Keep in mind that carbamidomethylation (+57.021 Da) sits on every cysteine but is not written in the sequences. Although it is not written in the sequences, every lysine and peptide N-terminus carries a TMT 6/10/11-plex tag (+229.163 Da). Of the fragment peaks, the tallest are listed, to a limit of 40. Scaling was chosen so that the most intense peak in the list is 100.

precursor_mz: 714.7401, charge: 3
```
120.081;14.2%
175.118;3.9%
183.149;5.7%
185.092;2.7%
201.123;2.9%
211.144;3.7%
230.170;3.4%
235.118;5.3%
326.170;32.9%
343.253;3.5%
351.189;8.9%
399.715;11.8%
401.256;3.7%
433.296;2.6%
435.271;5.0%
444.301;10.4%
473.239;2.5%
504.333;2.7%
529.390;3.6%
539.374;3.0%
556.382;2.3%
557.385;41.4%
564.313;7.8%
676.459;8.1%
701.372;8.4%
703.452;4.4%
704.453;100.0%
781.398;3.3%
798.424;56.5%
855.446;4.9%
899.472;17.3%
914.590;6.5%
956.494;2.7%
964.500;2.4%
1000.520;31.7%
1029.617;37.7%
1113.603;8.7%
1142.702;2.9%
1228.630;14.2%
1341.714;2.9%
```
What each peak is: y1 175.118, y3 435.271, y4 564.313, y5 701.372, y5++ 351.189, y6 798.424, y6++ 399.715, y7 899.472, y8 1000.520, y9 1113.603, y10 1228.630, y11 1341.714, b1 343.253, b2 444.301, b3 557.385, b4 704.453, b6 914.590, b7 1029.617, b8 1142.702, y6-NH3 781.398, b3-H2O 539.374, a3 529.390, a4 676.459, int PL-CO 183.149, int PL 211.144, int PH 235.118, int PLD 326.170, int FPLD 473.239, immonium F 120.081, cleaved tag 230.170
Potential peptides:
1. LTLFPLDITTPHELFR 99%
Elemental formula: C99[13C]4H161N22[15N]O26
Calculated monoisotopic mass: 2141.2088 Da
Explained intensity: 94%
Backbone bonds with an ion: 14 of 15
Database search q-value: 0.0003
Residues whose order the peaks leave open: L14-F15

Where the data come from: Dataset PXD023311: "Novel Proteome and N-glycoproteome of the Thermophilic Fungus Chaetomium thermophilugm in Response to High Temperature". organism=Thermochaetoides thermophila. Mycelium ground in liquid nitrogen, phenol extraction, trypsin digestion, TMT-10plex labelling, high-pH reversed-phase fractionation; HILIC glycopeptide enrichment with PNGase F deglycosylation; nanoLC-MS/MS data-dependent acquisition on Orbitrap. Sample details: strain: CGMCC 3.17990; material: mycelium; medium: CCM medium; time: 3 days growth; temperature: 30, 50 and 55 °C mixed in one TMT set; fraction: 6. The protease used was trypsin. Acquisition details: instrument Q Exactive Plus, fragmentation HCD.